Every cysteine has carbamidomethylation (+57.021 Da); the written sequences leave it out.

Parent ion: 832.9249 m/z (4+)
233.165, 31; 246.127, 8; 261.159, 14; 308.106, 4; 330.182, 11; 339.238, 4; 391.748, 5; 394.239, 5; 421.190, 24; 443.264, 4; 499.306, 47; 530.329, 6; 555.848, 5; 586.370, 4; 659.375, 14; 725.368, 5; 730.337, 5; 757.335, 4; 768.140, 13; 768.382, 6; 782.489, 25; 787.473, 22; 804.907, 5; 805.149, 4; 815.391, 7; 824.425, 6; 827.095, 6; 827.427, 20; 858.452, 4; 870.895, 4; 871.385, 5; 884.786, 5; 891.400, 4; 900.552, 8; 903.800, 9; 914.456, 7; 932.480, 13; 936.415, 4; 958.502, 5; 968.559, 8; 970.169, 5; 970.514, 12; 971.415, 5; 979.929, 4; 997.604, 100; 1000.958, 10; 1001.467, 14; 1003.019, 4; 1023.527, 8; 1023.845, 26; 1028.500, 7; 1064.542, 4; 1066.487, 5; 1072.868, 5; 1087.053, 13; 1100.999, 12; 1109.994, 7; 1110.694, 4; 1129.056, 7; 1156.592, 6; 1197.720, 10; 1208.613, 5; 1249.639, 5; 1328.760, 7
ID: LFCISGHVNKPCTVEEEMSIPLKELIER
Conf.: 0.99
Elemental formula: C145H238N38O45S3
Calculated mass: 3327.6665 Da
Matched intensity: 69%
Measured neutral mass: 3327.670 Da
Order not shown by the fragments: L1-F2, S5-H7, P11-C12, T13-V14, L25-R28
Ions assigned:
y4: 530.329
y5: 659.375
y6: 787.473
y6++: 394.239
y7: 900.552
y8: 997.604
y8++: 499.306
y9: 1110.694
y9++: 555.848
y10: 1197.720
y11: 1328.760
y14++: 858.452
y16++: 958.502
y18++: 1087.053
y24+++: 932.480
y25+++: 970.169
y26+++: 1023.527
b2: 261.159
b3: 421.190
b7: 815.391
b8: 914.456
b9: 1028.500
b10: 1156.592
b17++: 1000.958
b18++: 1066.487
b19++: 1109.994
b19-H2O++: 1100.999
a2: 233.165
int. FC: 308.106
int. PLK: 339.238
y25+++ isotope: 970.514
b17++ isotope: 1001.467
y26+++ isotope: 1023.845

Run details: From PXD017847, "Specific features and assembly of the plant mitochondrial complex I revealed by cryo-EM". Sample: Brassica oleracea var. botrytis. MS/MS acquired on Q Exactive.